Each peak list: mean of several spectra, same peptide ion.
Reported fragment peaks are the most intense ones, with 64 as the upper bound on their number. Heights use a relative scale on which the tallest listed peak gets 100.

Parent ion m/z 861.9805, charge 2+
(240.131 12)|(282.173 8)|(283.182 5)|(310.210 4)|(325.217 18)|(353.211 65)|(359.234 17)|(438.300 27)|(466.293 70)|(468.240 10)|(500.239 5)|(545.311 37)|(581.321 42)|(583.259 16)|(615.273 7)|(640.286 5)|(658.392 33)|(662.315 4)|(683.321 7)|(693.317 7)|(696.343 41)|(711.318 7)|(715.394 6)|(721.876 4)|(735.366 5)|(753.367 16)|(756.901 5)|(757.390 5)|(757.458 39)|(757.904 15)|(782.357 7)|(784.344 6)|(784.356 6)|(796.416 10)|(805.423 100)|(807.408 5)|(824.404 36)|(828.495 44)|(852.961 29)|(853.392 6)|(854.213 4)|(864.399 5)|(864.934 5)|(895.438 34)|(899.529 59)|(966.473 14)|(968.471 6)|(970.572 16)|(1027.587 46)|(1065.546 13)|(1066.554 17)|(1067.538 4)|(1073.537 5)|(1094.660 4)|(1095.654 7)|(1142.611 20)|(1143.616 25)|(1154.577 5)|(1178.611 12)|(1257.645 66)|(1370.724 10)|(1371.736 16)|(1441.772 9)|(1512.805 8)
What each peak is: 359.23 [y3+ +LAR], 545.31 [y4+ +W], 658.39 [y5+ +L], 757.46 [y6+ +V], 828.50 [y7+ +A], 899.53 [y8+ +A], 970.57 [y9+ +A], 1027.59 [y10+ +G], 1142.61 [y11+ +D], 1257.65 [y12+ +D], 1370.72 [y13+ +I], 1441.77 [y14+ +A], 1512.81 [y15+ +A], 756.90 [y15++], 805.42 [y16++ +P], 282.17 [b3+ +LPA], 353.21 [b4+ +A], 466.29 [b5+ +I], 581.32 [b6+ +D], 696.34 [b7+ +D], 753.37 [b8+ +G], 824.40 [b9+ +A], 895.44 [b10+ +A], 966.47 [b11+ +A], 1065.55 [b12+ +V], 1178.61 [b13+ +L], 796.42 [y16-H2O++], 735.37 [b8-H2O+], 325.22 [a4+], 438.30 [a5+], 852.96 [precursor-H2O++], 240.13 [int(PAA)], 468.24 [int(PAAID)], 583.26 [int(PAAIDD)], 1066.55 [b12+ 13C], 1143.62 [y11+ 13C], 1371.74 [y13+ 13C]
Sequences that fit:
  LPAAIDDGAAAVLWLAR, 0.99
Calculated monoisotopic mass: 1721.9465 Da; Intensity explained: 87%; Bond coverage: 14 of 16; Residues the ladder does not order: L15-R17

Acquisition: Sample origin: Zea mays. Method used for fragmentation: CID.